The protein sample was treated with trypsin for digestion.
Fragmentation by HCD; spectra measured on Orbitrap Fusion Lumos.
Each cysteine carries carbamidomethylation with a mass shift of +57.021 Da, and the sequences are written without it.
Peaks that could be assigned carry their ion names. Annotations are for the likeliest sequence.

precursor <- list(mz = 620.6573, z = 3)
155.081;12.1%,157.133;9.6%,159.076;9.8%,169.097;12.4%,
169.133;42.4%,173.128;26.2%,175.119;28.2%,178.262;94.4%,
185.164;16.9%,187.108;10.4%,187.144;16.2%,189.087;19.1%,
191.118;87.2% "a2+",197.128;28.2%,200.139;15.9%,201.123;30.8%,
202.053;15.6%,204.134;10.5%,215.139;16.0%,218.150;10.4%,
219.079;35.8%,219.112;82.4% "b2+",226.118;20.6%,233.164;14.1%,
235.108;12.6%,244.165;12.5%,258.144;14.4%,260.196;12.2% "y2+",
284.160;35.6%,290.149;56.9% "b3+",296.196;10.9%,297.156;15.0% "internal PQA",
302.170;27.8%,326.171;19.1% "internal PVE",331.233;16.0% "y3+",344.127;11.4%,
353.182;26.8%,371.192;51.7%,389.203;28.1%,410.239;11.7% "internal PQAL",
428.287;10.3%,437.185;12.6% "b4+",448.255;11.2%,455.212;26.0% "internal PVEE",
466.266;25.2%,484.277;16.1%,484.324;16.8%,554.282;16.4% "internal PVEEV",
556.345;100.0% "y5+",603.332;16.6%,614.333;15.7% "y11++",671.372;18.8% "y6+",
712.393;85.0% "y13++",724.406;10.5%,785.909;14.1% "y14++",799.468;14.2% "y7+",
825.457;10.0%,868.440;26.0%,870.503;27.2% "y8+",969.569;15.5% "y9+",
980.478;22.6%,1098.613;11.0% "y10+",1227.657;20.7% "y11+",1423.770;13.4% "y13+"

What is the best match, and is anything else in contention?
FAAM[Oxidation]PVEEVAKDPQALK (0.99)

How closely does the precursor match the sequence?
The expected m/z is 620.6572, making the error +0.1 ppm.

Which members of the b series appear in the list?
b2, b3 and b4.

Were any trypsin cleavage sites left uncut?
1 found, after K11.

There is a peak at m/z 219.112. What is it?
m/z 219.112, ion b2+, the first 2 residues (FA), charge 1+.